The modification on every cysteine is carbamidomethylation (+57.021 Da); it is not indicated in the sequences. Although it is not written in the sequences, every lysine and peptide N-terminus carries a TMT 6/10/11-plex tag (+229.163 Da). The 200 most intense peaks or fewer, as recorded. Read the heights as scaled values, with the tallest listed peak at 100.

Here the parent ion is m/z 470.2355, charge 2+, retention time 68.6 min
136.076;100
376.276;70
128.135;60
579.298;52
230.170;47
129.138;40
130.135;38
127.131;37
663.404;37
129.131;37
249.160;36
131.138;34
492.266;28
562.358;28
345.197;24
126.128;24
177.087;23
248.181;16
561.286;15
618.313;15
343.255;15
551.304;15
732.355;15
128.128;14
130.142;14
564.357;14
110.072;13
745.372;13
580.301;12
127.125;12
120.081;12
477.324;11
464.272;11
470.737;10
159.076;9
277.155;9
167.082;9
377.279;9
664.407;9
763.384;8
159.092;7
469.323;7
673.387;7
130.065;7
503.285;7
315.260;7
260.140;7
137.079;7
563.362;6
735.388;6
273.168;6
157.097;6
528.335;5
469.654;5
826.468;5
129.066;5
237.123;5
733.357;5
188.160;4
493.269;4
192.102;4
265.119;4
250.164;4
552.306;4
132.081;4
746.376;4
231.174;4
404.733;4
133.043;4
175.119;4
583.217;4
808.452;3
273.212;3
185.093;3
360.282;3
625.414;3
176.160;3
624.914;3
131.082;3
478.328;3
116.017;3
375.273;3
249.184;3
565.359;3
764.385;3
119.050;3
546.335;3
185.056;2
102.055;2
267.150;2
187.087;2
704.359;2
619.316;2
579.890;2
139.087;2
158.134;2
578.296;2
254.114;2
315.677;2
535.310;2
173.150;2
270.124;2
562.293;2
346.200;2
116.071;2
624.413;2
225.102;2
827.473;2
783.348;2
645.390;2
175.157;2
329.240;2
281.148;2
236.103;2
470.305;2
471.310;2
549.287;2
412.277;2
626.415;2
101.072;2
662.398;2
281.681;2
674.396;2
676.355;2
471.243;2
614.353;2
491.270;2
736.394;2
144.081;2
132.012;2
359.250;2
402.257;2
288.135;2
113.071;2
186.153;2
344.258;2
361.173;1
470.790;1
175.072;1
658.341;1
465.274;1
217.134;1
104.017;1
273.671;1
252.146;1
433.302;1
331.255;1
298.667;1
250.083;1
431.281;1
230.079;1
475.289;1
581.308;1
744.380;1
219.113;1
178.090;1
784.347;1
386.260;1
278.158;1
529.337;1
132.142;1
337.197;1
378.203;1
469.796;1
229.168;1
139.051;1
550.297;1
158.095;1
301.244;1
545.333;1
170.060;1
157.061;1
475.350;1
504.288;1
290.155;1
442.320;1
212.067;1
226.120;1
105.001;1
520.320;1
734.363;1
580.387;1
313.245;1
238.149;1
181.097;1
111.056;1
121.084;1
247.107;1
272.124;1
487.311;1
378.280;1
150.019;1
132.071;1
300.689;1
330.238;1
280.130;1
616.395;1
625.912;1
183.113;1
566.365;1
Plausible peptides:
1) DFSPSSA: probable, 90%
Mods: only the fixed ones
Formula: C38[13C]4H63N8[15N]O15
Theoretical neutral mass: 938.4548 Da
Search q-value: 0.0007
Neutral mass: 938.456 Da
Specificity: one end was not made by the enzyme
Explained peaks:
* 177.087 = y2
* 361.173 = y4
* 345.197 = b1
* 492.266 = b2
* 579.298 = b3
* 676.355 = b4
* 763.384 = b5
* 159.076 = y2-H2O
* 561.286 = b3-H2O
* 658.341 = b4-H2O
* 745.372 = b5-H2O
* 464.272 = a2
* 551.304 = a3
* 735.388 = a5
* 254.114 = SPS-H2O internal
* 272.124 = SPS internal
* 120.081 = Imm-F
* 230.170 = cleaved tag
* 126.128 = reporter
* 127.125 = reporter
* 127.131 = reporter
* 128.128 = reporter
* 128.135 = reporter
* 129.131 = reporter
* 129.138 = reporter
* 130.135 = reporter
* 130.142 = reporter
* 131.138 = reporter
* 121.084 = Imm-F isotope
* 178.090 = y2 isotope
* 231.174 = cleaved tag isotope
* 346.200 = b1 isotope
* 465.274 = a2 isotope
* 493.269 = b2 isotope
* 552.306 = a3 isotope
* 562.293 = b3-H2O isotope
* 580.301 = b3 isotope
* 581.308 = b3 2nd isotope
* 736.394 = a5 isotope
* 746.376 = b5-H2O isotope
* 764.385 = b5 isotope

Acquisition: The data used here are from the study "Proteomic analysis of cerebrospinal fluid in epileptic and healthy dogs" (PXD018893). This sample is of Canis lupus familiaris origin. The proteins underwent trypsin digestion. Acquisition was done on Q Exactive Plus.